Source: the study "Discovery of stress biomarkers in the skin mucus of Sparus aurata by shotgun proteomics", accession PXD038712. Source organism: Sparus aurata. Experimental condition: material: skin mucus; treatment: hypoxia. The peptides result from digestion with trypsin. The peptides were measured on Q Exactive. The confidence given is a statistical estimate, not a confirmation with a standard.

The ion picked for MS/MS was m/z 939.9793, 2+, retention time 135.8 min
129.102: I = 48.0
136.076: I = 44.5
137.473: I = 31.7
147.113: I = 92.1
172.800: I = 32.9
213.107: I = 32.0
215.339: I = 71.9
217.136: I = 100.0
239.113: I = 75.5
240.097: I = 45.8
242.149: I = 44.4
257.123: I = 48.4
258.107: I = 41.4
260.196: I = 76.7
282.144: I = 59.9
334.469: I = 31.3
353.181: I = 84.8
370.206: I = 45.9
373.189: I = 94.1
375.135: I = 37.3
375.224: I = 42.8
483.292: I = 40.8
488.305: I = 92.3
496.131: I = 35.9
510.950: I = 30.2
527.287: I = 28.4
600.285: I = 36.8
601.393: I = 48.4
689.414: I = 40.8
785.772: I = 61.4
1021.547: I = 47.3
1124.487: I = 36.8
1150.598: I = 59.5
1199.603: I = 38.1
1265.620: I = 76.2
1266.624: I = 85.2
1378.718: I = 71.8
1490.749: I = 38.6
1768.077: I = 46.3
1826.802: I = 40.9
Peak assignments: 147.11 -> y1; 260.20 -> y2; 375.22 -> y3; 488.31 -> y4; 601.39 -> y5; 1021.55 -> y8; 1150.60 -> y9; 1265.62 -> y10; 1378.72 -> y11; 373.19 -> b3; 129.10 -> y1-H2O; 217.14 -> a2; 370.21 -> LQQ internal; 483.29 -> LQQL internal; 136.08 -> immonium Y; 1266.62 -> y10 isotope
Possible identities:
* MLQQLDEYQELLDIK [0.99]
Mods: none; Calculated mass: 1877.9445 Da; Precursor mass error: -0.2 ppm; Share of listed intensity explained: 50%; Bonds covered: 10 of 14; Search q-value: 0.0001; Protein match: Lamin A (LMNA, A0A671W445); Protein's organism: Sparus aurata; Measured neutral mass: 1877.944 Da; Stretches of unproven order: M1-Q3, Y8-E10